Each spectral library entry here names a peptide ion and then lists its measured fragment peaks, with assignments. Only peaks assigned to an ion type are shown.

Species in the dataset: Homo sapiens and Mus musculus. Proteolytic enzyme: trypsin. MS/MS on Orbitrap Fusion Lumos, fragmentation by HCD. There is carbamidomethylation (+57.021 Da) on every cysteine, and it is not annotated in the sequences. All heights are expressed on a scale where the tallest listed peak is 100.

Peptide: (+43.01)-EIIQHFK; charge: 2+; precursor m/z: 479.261
    pic 145.06 / 21 (a1+)
    pic 147.11 / 15 (y1+)
    pic 173.06 / 59 (b1+)
    pic 242.15 / 5 (int(IQ))
    pic 258.15 / 4 (a2+)
    pic 266.13 / 5 (int(QH))
    pic 285.14 / 10 (int(HF))
    pic 286.14 / 25 (b2+)
    pic 294.18 / 22 (y2+)
    pic 336.70 / 14 (y5++)
    pic 355.23 / 3 (int(IIQ))
    pic 379.21 / 13 (int(IQH))
    pic 393.24 / 15 (y6++)
    pic 399.22 / 6 (b3+)
    pic 413.19 / 5 (int(QHF))
    pic 413.23 / 3 (y3-H2O+)
    pic 431.24 / 39 (y3+)
    pic 470.75 / 14 (prec-NH3++)
    pic 492.29 / 5 (int(IIQH))
    pic 526.28 / 8 (int(IQHF))
    pic 541.29 / 19 (y4-H2O+)
    pic 542.27 / 26 (y4-NH3+)
    pic 559.30 / 40 (y4+)
    pic 664.34 / 4 (b5+)
    pic 672.38 / 100 (y5+)
    pic 785.47 / 52 (y6+)
Match probability: 90%

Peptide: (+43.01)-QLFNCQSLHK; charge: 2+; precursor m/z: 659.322
    pic 144.08 / 23 (a1+)
    pic 147.11 / 38 (y1+)
    pic 172.07 / 84 (b1+)
    pic 183.11 / 12 (int(SL-H2O))
    pic 201.12 / 9 (int(SL))
    pic 266.16 / 11 (y2-H2O+)
    pic 268.13 / 8 (b2-NH3+)
    pic 284.17 / 26 (y2+)
    pic 285.16 / 49 (b2+)
    pic 397.26 / 10 (y3+)
    pic 415.20 / 9 (b3-NH3+)
    pic 443.71 / 12 (y7++)
    pic 484.29 / 15 (y4+)
    pic 517.25 / 19 (y8++)
    pic 573.79 / 12 (y9++)
    pic 612.35 / 10 (y5+)
    pic 650.81 / 19 (prec-NH3++)
    pic 772.38 / 32 (y6+)
    pic 869.39 / 12 (y7-NH3+)
    pic 886.42 / 98 (y7+)
    pic 1016.47 / 10 (b8-H2O+)
    pic 1033.49 / 100 (y8+)
    pic 1146.57 / 66 (y9+)
Match probability: 85%

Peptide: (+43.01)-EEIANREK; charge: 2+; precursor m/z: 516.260
    pic 145.06 / 12 (a1+)
    pic 147.11 / 18 (y1+)
    pic 173.06 / 39 (b1+)
    pic 258.15 / 6 (y2-H2O+)
    pic 299.17 / 8 (int(IAN))
    pic 302.10 / 32 (b2+)
    pic 365.71 / 24 (y6++)
    pic 387.19 / 8 (a3+)
    pic 415.18 / 7 (b3+)
    pic 421.23 / 9 (y7-H2O++)
    pic 430.23 / 7 (y7++)
    pic 507.75 / 30 (prec-NH3++)
    pic 546.30 / 21 (y4+)
    pic 599.33 / 5 (y5-H2O+)
    pic 600.31 / 9 (y5-NH3+)
    pic 617.34 / 100 (y5+)
    pic 730.42 / 46 (y6+)
    pic 859.46 / 33 (y7+)
    pic 885.41 / 7 (b7+)
Match probability: 90%